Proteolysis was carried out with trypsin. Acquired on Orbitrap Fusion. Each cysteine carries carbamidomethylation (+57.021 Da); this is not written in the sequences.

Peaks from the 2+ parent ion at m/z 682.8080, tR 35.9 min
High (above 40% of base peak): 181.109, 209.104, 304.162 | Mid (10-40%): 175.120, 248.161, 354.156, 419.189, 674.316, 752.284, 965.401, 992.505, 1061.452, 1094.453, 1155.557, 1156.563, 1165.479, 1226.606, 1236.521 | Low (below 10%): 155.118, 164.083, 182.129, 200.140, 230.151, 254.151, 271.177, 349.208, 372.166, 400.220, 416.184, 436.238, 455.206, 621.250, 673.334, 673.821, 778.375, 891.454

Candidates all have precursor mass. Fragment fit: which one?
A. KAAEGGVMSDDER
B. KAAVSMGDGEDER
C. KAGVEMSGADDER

A. The b and y ion matches total 13 for A, 9 for B and 7 for C.

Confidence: confident
Peak annotations: y1 (175.12) | y2 (304.16) | y3 (419.19) | y5 (621.25) | y6 (752.28) | y9 (965.40) | y10 (1094.45) | y11 (1165.48) | y12 (1236.52) | b2 (200.14) | b3 (271.18) | b4 (400.22) | b11 (1061.45) | b2-H2O (182.13) | b3-NH3 (254.15)